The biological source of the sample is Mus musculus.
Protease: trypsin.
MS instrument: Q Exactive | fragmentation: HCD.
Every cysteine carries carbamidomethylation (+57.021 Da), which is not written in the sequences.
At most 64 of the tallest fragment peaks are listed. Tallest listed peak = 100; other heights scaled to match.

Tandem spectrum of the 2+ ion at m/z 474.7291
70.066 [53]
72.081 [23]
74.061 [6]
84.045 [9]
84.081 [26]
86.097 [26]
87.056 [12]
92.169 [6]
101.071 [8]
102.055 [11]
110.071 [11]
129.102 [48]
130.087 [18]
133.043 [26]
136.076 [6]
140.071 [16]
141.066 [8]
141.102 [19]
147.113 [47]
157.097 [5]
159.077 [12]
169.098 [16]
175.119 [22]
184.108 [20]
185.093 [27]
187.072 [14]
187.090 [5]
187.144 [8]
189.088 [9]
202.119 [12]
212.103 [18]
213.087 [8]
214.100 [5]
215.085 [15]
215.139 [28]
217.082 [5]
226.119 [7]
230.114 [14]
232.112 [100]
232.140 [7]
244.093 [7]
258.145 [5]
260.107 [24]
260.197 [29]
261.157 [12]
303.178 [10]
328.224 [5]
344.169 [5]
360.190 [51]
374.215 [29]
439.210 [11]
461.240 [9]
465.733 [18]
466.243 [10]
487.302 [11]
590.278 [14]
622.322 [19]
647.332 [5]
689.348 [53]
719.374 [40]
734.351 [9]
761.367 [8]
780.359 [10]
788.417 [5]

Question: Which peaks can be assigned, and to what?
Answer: 72.081 immonium V; 84.045 immonium E-H2O; 84.081 immonium K-NH3; 87.056 immonium N; 102.055 immonium E; 129.102 y1-H2O; 130.087 y1-NH3; 133.043 a1; 147.113 y1; 232.112 a2; 258.145 y2-H2O; 260.107 b2; 461.240 y4; 590.278 y5; 689.348 y6; 788.417 y7

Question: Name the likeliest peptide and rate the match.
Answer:
* CVVENAEK | confident

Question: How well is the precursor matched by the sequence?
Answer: The calculated m/z comes out at 474.7264, for an error of +5.7 ppm.

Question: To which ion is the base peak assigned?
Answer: m/z 232.112: a2, the first 2 residues (CV), charge 1+, minus CO.

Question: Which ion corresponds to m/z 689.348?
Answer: Ion y6 is the peak at m/z 689.348: the last 6 residues (VENAEK), charge 1+.